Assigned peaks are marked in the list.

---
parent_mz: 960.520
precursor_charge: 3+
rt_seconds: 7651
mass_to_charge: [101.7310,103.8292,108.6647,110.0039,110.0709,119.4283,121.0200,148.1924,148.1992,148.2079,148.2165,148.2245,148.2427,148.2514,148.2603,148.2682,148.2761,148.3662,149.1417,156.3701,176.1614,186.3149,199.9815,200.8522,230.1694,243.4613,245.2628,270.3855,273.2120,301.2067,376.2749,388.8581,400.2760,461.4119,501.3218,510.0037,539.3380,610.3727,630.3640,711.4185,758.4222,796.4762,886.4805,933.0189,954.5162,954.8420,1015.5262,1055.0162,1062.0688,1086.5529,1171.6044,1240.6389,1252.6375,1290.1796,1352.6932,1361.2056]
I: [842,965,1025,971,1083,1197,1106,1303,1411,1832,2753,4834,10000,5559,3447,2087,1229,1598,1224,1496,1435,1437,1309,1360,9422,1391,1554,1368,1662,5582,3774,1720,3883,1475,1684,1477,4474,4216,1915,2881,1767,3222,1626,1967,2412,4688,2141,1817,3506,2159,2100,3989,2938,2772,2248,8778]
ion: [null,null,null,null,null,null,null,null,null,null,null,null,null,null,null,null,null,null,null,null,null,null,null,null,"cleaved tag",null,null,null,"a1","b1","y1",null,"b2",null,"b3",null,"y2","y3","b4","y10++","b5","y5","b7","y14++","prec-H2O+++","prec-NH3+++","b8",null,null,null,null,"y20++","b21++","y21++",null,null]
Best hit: [TMT6plex]-AVTEQGAELSNEERNLLSVAYK[TMT6plex], probability 0.99
Molecular formula: C119[13C]8H209N31[15N]2O42 | Theoretical neutral mass: 2878.5442 Da | Share of listed intensity explained: 45% | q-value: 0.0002 | Protein: 14-3-3 protein theta (YWHAB, A0ABI7VTP6) | Residues: 61-82 | Precursor neutral mass: 2878.538 Da | Order not shown by the fragments: G6-A7, L9-E12, E13-L17, S18-V19

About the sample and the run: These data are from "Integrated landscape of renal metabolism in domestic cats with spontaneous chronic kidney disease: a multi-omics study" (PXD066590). The sample was taken from Felis catus. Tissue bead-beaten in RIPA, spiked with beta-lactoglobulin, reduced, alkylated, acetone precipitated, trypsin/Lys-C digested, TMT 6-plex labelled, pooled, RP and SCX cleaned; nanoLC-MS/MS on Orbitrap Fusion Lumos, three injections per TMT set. Sample details: material: kidney medulla. Proteins were proteolysed with trypsin. Instrument: Orbitrap Fusion Lumos.